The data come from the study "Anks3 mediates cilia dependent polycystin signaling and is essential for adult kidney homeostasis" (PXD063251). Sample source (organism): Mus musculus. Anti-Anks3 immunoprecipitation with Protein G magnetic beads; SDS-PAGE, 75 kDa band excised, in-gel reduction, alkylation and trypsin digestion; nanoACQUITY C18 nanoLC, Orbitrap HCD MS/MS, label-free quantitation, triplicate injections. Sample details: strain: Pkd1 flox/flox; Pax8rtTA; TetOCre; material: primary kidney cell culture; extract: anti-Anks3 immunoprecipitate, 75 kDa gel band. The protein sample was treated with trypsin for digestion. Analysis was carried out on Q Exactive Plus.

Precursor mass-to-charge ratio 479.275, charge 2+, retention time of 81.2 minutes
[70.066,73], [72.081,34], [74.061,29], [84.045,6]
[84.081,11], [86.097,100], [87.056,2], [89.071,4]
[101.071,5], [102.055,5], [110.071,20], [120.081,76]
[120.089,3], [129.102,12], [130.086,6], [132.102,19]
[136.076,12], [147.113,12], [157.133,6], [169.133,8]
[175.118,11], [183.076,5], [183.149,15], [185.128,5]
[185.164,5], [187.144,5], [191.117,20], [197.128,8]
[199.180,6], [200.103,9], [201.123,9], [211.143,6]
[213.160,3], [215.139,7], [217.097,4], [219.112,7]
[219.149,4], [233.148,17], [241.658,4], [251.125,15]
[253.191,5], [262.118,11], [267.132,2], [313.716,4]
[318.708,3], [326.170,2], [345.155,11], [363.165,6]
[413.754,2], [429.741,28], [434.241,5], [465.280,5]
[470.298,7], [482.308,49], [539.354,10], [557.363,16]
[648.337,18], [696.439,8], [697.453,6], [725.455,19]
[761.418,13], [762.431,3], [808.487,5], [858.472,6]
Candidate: VPLDVC[+71.0371]LK (75%)
Marked peaks:
70.07: immonium P
72.08: immonium V
84.08: immonium K-NH3
86.10: immonium L/I
129.10: y1-H2O
130.09: y1-NH3
147.11: y1
169.13: a2
197.13: b2
326.17: int PLD
429.74: y7++
434.24: y3
648.34: y5
761.42: y6
858.47: y7